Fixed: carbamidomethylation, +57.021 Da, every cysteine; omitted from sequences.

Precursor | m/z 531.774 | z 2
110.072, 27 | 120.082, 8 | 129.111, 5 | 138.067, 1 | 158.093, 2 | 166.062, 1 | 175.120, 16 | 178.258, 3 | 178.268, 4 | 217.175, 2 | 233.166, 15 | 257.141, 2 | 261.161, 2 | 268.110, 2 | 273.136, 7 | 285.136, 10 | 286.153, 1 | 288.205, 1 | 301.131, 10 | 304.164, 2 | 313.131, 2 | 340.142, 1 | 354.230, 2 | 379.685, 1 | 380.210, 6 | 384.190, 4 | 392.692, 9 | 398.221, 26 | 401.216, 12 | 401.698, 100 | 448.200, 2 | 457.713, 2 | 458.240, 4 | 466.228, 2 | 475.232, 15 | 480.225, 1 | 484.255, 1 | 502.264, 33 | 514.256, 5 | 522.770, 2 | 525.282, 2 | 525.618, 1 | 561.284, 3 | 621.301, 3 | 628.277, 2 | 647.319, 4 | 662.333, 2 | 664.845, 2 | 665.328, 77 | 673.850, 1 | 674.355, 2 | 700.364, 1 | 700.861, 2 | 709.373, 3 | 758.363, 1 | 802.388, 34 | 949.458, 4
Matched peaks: 175.120 y1+ +R; 304.164 y2+ +E; 401.216 y3+ +P; 502.264 y4+ +T; 665.328 y5+ +Y; 802.388 y6+ +H; 401.698 y6++; 949.458 y7+ +F; 475.232 y7++; 261.161 b2+ +LF; 398.221 b3+ +H; 561.284 b4+ +Y; 662.333 b5+ +T; 158.093 y1-NH3+; 286.153 y2-H2O+; 384.190 y3-NH3+; 484.255 y4-H2O+; 647.319 y5-H2O+; 392.692 y6-H2O++; 466.228 y7-H2O++; 380.210 b3-H2O+; 233.166 a2+; 522.770 parent-H2O++; 257.141 FH-CO internal; 273.136 HY-CO internal; 285.136 FH internal; 301.131 HY internal; 448.200 FHY internal; 110.072 Imm-H; 120.082 Imm-F
Plausible peptides: {"LFHYTPER": "99%"}
Modifications: none; Chemical formula: C50H71N13O13; Share of listed intensity explained: 89%; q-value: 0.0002; From protein: Glutathione synthetase (gshB, Q2KDE2); Organism: Rhizobium etli; Residues the ladder does not order: none

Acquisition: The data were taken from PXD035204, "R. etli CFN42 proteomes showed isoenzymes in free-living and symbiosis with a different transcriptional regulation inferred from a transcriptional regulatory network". Origin (species): Rhizobium etli CFN 42. The peptides result from digestion with trypsin. Setup: LTQ, HCD.